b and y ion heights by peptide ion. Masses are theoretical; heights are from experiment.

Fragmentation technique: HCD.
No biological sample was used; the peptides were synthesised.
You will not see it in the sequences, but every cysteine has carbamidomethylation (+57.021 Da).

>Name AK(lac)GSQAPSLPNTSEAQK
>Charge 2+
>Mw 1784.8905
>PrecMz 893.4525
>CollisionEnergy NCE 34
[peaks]
1. 147.1128, int 0.12 <y1>
2. 272.1605, int 0.35 <b2>
3. 275.1714, int 0.08 <y2>
4. 329.1819, int 0.16 <b3>
5. 346.2085, int 0.08 <y3>
6. 615.3097, int 0.14 <b6>
7. 663.3308, int 0.10 <y6>
8. 874.4265, int 0.73 <y8>
9. 987.5106, int 0.12 <y9>
10. 1074.5426, int 0.08 <y10>
11. 1171.5953, int 1.00 <y11>
12. 1242.6324, int 0.21 <y12>
13. 1514.7445, int 0.10 <y15>

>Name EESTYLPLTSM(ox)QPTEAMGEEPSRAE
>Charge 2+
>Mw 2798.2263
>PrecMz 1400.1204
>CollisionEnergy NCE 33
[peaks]
1. 259.0925, int 0.11 <b2>
2. 559.2834, int 0.75 <y5>
3. 688.3260, int 0.28 <y6>
4. 874.3901, int 0.41 <y8>
5. 1005.4306, int 0.14 <y9>
6. 1038.9642, int 0.17 <y19^2+>
7. 1076.4677, int 0.53 <y10>
8. 1205.5103, int 0.17 <y11>
9. 1403.6107, int 1.00 <y13>
10. 1531.6693, int 0.10 <y14>
11. 1678.7047, int 0.12 <y15>
12. 1765.7367, int 0.11 <y16>

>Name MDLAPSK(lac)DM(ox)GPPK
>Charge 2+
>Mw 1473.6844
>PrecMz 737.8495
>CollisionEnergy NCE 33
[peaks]
1. 147.1128, int 0.05 <y1>
2. 244.1656, int 0.06 <y2>
3. 247.0747, int 0.69 <b2>
4. 341.2183, int 0.12 <y3>
5. 360.1588, int 0.64 <b3>
6. 398.2398, int 0.08 <y4>
7. 430.7128, int 0.03 <y7^2+>
8. 431.1959, int 0.05 <b4>
9. 522.7551, int 0.53 <y9^2+>
10. 545.2752, int 0.13 <y5>
11. 558.2737, int 0.06 <y10^2+>
12. 614.8157, int 0.03 <y11^2+>
13. 660.3021, int 0.07 <y6>
14. 860.4182, int 0.07 <y7>
15. 1044.5031, int 1.00 <y9>
16. 1115.5402, int 0.13 <y10>
17. 1228.6241, int 0.03 <y11>

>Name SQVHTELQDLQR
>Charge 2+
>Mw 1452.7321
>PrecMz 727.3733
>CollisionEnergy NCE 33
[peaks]
1. 175.1190, int 0.24 <y1>
2. 216.0979, int 0.62 <b2>
3. 303.1775, int 0.04 <y2>
4. 315.1663, int 0.12 <b3>
5. 416.2616, int 0.34 <y3>
6. 452.2252, int 0.19 <b4>
7. 531.2885, int 0.08 <y4>
8. 553.2729, int 0.09 <b5>
9. 570.2938, int 0.42 <y9^2+>
10. 619.8280, int 0.06 <y10^2+>
11. 659.3471, int 0.14 <y5>
12. 682.3155, int 0.09 <b6>
13. 772.4312, int 0.25 <y6>
14. 795.3995, int 0.04 <b7>
15. 901.4738, int 0.41 <y7>
16. 923.4581, int 0.03 <b8>
17. 1002.5214, int 1.00 <y8>
18. 1038.4851, int 0.07 <b9>
19. 1139.5803, int 0.60 <y9>
20. 1151.5691, int 0.02 <b10>
21. 1238.6488, int 0.18 <y10>

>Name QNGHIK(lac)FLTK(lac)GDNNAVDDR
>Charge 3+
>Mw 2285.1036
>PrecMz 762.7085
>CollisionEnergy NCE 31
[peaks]
1. 175.1190, int 0.36 <y1>
2. 243.1088, int 0.03 <b2>
3. 290.1459, int 0.55 <y2>
4. 345.1643, int 0.04 <y6^2+>
5. 375.6983, int 0.07 <b6^2+>
6. 405.1729, int 0.37 <y3>
7. 437.1891, int 0.03 <b4>
8. 449.2325, int 0.05 <b7^2+>
9. 488.2100, int 0.01 <y9^2+>
10. 504.2412, int 0.40 <y4>
11. 505.7745, int 0.05 <b8^2+>
12. 550.2732, int 0.21 <b5>
13. 556.2984, int 0.04 <b9^2+>
14. 575.2784, int 0.21 <y5>
15. 588.2680, int 0.15 <y10^2+>
16. 638.7918, int 0.05 <y11^2+>
17. 656.3564, int 0.02 <b10^2+>
18. 684.8671, int 0.02 <b11^2+>
19. 689.3213, int 0.19 <y6>
20. 750.3893, int 0.19 <b6>
21. 799.4021, int 0.01 <b13^2+>
22. 803.3642, int 0.28 <y7>
23. 891.9421, int 0.01 <b15^2+>
24. 897.4577, int 0.44 <b7>
25. 918.3912, int 0.23 <y8>
26. 925.4681, int 0.01 <y15^2+>
27. 975.4126, int 1.00 <y9>
28. 1010.5418, int 0.13 <b8>
29. 1056.5033, int 0.01 <b18^2+>
30. 1111.5895, int 0.15 <b9>
31. 1175.5287, int 0.34 <y10>
32. 1276.5764, int 0.19 <y11>
33. 1389.6605, int 0.01 <y12>
34. 1536.7289, int 0.01 <y13>

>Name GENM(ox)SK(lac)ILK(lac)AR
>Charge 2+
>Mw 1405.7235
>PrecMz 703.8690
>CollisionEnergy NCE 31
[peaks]
1. 175.1190, int 0.67 <y1>
2. 187.0713, int 0.28 <b2>
3. 246.1561, int 0.73 <y2>
4. 301.1143, int 0.32 <b3>
5. 368.1525, int 0.01 <b6^2+>
6. 436.7818, int 0.05 <y6^2+>
7. 446.2722, int 0.82 <y3>
8. 448.1497, int 0.18 <b4>
9. 480.2979, int 0.02 <y7^2+>
10. 481.2366, int 0.01 <b8^2+>
11. 535.1817, int 0.01 <b5>
12. 553.8156, int 0.09 <y8^2+>
13. 559.3562, int 1.00 <y4>
14. 610.8370, int 0.13 <y9^2+>
15. 672.4403, int 1.00 <y5>
16. 675.3583, int 0.01 <y10^2+>
17. 735.2978, int 0.07 <b6>
18. 848.3818, int 0.04 <b7>
19. 872.5564, int 0.46 <y6>
20. 959.5884, int 0.73 <y7>
21. 961.4659, int 0.05 <b8>
22. 1106.6238, int 0.12 <y8>
23. 1161.5820, int 0.01 <b9>
24. 1220.6667, int 0.04 <y9>
25. 1232.6191, int 0.01 <b10>

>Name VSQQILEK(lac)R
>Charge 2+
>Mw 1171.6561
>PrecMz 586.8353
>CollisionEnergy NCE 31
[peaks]
1. 175.1190, int 0.25 <y1>
2. 187.1077, int 0.15 <b2>
3. 309.1845, int 0.02 <y4^2+>
4. 315.1663, int 0.07 <b3>
5. 365.7265, int 0.04 <y5^2+>
6. 375.2350, int 0.39 <y2>
7. 429.7558, int 0.01 <y6^2+>
8. 443.2249, int 0.21 <b4>
9. 493.7851, int 0.03 <y7^2+>
10. 504.2776, int 0.48 <y3>
11. 537.3011, int 0.02 <y8^2+>
12. 556.3090, int 0.06 <b5>
13. 617.3617, int 1.00 <y4>
14. 669.3930, int 0.01 <b6>
15. 730.4457, int 0.71 <y5>
16. 798.4356, int 0.01 <b7>
17. 858.5043, int 0.62 <y6>
18. 986.5629, int 0.17 <y7>
19. 998.5517, int 0.01 <b8>
20. 1073.5950, int 0.19 <y8>

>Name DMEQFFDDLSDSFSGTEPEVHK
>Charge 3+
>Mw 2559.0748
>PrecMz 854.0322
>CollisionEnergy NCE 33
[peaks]
1. 147.1128, int 0.55 <y1>
2. 247.0747, int 0.47 <b2>
3. 284.1717, int 0.45 <y2>
4. 376.1173, int 0.41 <b3>
5. 609.3355, int 0.85 <y5>
6. 896.4472, int 0.51 <y8>
7. 983.4792, int 1.00 <y9>
8. 1130.5476, int 0.33 <y10>
9. 1217.5797, int 0.31 <y11>
10. 1419.6387, int 0.28 <y13>